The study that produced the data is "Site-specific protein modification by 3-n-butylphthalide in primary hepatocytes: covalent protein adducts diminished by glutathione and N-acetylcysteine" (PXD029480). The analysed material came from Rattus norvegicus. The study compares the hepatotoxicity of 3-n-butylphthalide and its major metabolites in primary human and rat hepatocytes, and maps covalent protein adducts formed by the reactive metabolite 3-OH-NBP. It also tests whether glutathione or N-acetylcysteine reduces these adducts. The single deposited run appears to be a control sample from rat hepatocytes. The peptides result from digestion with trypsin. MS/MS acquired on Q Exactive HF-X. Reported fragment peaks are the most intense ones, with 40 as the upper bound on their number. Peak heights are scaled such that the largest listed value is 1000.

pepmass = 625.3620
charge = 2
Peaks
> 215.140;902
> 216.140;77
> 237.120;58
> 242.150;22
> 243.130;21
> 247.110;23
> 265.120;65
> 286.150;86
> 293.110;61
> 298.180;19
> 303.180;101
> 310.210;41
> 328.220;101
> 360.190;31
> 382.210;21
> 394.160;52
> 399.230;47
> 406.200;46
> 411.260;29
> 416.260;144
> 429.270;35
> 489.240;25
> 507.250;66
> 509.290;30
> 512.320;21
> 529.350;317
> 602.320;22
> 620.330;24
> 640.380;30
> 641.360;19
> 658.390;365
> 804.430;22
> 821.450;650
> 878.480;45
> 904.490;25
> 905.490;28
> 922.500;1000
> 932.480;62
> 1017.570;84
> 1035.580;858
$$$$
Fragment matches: 303.180 [y2], 416.260 [y3], 529.350 [y4], 658.390 [y5], 821.450 [y6], 922.500 [y7], 1035.580 [y8], 215.140 [b2], 328.220 [b3], 429.270 [b4], 286.150 [y2-NH3], 399.230 [y3-NH3], 512.320 [y4-NH3], 640.380 [y5-H2O], 641.360 [y5-NH3], 804.430 [y6-NH3], 904.490 [y7-H2O], 905.490 [y7-NH3], 1017.570 [y8-H2O], 509.290 [y8-H2O++], 310.210 [b3-H2O], 411.260 [b4-H2O], 242.150 [int. LQ], 247.110 [int. TY-H2O], 265.120 [int. TY], 394.160 [int. TYE], 406.200 [int. YEL]
Proposed peptide: TLLTYELLQR, probability 99%
Modified residues: none
Formula: C57H96N14O17
Monoisotopic mass: 1248.7078 Da
Share of listed intensity explained: 91%
Backbone bonds with an ion: 7 of 9
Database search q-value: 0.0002
From protein: Electrogenic aspartate/glutamate antiporter SLC25A13, mitochondrial (Slc25a13, F1LZW6)
Protein positions: 597-606
Species: Rattus norvegicus
Order taken from the database: T1-L2, Q9-R10